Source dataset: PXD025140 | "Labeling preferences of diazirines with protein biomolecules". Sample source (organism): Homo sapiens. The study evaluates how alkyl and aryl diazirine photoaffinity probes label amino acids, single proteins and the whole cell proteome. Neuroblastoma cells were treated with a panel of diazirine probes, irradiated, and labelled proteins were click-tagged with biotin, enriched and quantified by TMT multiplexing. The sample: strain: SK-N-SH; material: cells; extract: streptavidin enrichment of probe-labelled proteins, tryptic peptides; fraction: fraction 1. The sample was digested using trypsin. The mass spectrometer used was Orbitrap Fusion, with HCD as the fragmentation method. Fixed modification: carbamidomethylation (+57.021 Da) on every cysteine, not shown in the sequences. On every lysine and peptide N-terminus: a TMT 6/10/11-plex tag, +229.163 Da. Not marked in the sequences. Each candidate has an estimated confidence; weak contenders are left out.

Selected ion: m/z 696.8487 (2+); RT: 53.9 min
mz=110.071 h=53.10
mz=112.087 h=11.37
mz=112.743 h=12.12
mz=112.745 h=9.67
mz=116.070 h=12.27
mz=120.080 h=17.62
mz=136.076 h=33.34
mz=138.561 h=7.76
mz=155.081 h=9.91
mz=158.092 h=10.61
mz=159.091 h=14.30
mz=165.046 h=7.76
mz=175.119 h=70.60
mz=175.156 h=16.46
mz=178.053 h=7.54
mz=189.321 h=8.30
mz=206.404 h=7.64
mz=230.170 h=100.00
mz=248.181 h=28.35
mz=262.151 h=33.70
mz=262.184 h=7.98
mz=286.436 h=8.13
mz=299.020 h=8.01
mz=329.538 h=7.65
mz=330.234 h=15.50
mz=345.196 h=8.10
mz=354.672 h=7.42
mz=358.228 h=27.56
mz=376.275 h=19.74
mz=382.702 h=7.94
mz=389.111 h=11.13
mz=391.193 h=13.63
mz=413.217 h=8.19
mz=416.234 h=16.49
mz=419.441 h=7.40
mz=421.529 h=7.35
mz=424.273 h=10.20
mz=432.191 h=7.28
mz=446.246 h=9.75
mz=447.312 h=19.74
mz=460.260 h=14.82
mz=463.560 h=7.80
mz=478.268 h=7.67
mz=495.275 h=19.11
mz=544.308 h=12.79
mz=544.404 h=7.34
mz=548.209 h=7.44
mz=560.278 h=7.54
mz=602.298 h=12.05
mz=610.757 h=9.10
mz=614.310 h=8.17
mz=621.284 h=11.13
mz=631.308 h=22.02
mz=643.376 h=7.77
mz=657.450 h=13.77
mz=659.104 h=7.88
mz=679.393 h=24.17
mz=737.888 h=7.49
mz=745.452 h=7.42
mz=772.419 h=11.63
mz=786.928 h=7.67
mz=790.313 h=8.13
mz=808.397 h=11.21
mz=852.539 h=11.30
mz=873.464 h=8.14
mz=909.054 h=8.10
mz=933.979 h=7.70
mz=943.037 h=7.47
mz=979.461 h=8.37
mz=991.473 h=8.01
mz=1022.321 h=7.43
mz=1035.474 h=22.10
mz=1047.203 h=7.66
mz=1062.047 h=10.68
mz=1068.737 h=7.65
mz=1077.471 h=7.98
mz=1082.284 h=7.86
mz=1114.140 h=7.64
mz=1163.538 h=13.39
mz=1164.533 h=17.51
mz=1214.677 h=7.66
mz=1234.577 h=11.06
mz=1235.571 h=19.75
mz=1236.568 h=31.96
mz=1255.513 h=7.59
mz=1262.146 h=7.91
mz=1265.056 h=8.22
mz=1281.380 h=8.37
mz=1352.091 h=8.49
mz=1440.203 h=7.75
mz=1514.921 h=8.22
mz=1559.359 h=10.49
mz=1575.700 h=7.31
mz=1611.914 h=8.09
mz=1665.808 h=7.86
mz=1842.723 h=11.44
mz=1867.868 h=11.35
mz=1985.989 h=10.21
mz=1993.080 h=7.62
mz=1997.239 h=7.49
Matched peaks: {"112.087": "immonium R-NH3", "158.092": "y1-NH3", "159.091": "immonium W", "175.119": "y1", "230.170": "tag ion", "262.151": "y2", "330.234": "a1", "358.228": "b1", "391.193": "y3", "544.308": "b2", "621.284": "y5", "643.376": "b3", "772.419": "b4", "873.464": "b5", "1035.474": "y8"}
Potential peptides:
#1 QWVETEESR: 99%
Mods: only the fixed ones; Formula: C57[13C]4H94N15[15N]O21; Calculated mass: 1391.6884 Da; Bond coverage: 8 of 8; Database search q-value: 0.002; Organism: Homo sapiens